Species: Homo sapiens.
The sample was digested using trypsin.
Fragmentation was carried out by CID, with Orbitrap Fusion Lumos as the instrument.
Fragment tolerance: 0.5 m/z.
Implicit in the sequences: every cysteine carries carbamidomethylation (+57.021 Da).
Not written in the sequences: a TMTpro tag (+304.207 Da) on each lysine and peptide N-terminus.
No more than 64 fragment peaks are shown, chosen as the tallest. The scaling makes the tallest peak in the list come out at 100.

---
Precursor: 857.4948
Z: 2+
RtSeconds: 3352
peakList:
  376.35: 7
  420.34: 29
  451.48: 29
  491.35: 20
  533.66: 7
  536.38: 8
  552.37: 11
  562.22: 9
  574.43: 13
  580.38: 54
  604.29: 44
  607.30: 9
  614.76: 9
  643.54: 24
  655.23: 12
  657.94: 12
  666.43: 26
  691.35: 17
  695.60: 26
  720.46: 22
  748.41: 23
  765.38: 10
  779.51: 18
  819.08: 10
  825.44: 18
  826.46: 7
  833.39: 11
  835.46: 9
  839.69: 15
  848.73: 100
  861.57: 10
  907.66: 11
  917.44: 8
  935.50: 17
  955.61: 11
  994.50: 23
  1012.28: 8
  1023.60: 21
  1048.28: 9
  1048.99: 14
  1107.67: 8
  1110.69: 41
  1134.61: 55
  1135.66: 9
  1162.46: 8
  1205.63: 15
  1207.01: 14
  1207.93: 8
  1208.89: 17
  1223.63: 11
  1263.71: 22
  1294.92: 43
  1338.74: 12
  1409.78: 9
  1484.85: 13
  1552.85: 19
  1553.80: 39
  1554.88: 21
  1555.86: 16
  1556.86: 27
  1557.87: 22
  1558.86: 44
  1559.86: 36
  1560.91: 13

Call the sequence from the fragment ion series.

The precursor has m/z 857.4948 and charge 2+, which gives a neutral mass of 1712.975 Da.

With water plus a proton (19.018) as the starting point, the y ladder from the C-terminus reads:
y1 451.48: +432.46 = K(+304.21)
y2 552.37: +100.89 = T
y3 666.43: +114.06 = N
y4 779.51: +113.08 = L/I
y5 907.66: +128.15 = Q
y6 994.50: +86.84 = S
y7 1107.67: +113.17 = L/I
y9 1338.74: +231.07 = a gap (could be A + C(+57.02), in either order)
Remainder from the last y ion to MH+: 375.24 = A with the terminal +304.21

b series, N-terminal residue first, counted from a proton (1.007):
b1 376.35: +375.34 = A with the terminal +304.21
b2 536.38: +160.03 = C(+57.02)
b3 607.30: +70.92 = A
b4 720.46: +113.16 = L/I
b6 935.50: +215.04 = a gap (could be N + T, or Q + S, in either order)
b8 1162.46: +226.96 = a gap (could be A + R, or L/I + N, or Q + V, in either order)
b9 1263.71: +101.25 = T
Whole peptide (MH+, less water) minus the last b ion: 432.26 = K(+304.21)

The sequence assigned to this spectrum is ACALSQINTK, and its computed mass is 1712.974 Da. The masses do not tell L from I, so that choice is not read from the ladders.

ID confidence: almost certain
Matched peaks: prec-H2O++ 848.73; a8 1134.61; y1 451.48; y3 666.43; y6 994.50; b4 720.46; b9 1263.71; y4 779.51; b6 935.50; y9 1338.74; y5 907.66; y2 552.37; b3 607.30; y7 1107.67; b2 536.38; b8 1162.46; b6-H2O 917.44; b1 376.35